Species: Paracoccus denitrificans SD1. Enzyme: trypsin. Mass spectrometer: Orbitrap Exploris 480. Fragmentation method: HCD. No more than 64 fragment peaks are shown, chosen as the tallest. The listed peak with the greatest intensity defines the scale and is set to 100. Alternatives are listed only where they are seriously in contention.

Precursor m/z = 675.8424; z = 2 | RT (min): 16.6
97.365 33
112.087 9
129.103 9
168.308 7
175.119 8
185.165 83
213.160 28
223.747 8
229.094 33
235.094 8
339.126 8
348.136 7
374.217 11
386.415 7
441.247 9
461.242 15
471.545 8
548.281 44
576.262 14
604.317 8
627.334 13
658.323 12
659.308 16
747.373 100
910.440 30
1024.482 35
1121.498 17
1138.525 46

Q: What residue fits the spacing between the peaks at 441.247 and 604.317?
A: The match is tyrosine (Y): gap 163.070, residue mass 163.063.

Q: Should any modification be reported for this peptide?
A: No modifications to list.

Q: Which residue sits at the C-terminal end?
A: R, arginine.

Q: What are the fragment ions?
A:
| m/z | ion |
|---|---|
| 175.119 | y1 |
| 374.217 | y4 |
| 461.242 | y5 |
| 548.281 | y6 |
| 747.373 | y8 |
| 910.440 | y9 |
| 1024.482 | y10 |
| 1138.525 | y11 |
| 213.160 | b2 |
| 441.247 | b4 |
| 604.317 | b5 |
| 659.308 | y7-NH3 |
| 1121.498 | y11-NH3 |
| 658.323 | b6-NH3 |
| 185.165 | a2 |
| 229.094 | int(NN) |
| 112.087 | imm(R-NH3) |

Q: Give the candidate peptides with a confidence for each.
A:
  VINNYAQSSGAAR	almost certain, 99%

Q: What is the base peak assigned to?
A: At m/z 747.373: y8, corresponding to the last 8 residues (AQSSGAAR), charge 1+.

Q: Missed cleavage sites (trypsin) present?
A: Count: 0.